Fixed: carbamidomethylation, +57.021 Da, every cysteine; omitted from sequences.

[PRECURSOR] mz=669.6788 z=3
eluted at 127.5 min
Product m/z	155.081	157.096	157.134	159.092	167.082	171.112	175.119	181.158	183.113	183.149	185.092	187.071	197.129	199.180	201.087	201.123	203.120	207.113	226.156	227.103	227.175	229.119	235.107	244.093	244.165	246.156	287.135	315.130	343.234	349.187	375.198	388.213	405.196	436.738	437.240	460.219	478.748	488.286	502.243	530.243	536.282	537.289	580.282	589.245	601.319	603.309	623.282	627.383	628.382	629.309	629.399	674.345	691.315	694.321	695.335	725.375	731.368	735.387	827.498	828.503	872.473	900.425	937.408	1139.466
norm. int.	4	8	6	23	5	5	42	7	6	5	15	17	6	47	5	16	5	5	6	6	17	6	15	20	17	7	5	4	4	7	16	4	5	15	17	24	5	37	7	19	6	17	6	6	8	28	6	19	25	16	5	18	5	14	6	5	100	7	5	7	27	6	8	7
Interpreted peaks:
  175.119 y1
  375.198 y3
  488.286 y4
  603.309 y5
  674.345 y6
  731.368 y7
  227.175 b2
  287.135 y2-NH3
  199.180 a2
  244.093 int. GAD
  315.130 int. AEN
  460.219 int. PSFQ
  623.282 int. PSFQY
  694.321 int. PSFQYA
Candidate sequences:
  LLPSFQYAENLGADLAER, highly likely
Formula: C90H139N23O29
Calculated monoisotopic mass: 2006.0109 Da
Mass error: +1.8 ppm
Protein: Oxidoreductase, FMN-binding/pyridine nucleotide-disulfide oxidoreductase (SPO0164, Q5LWV7)
Measured neutral mass: 2006.015 Da

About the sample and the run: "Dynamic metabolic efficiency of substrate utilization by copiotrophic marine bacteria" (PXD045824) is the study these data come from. The study's record names Alteromonas macleodii and Ruegeria pomeroyi DSS-3. The sample: strain: DSS-3; material: cells; medium: acetate. The digesting enzyme was trypsin. The instrument in this experiment was Orbitrap Fusion.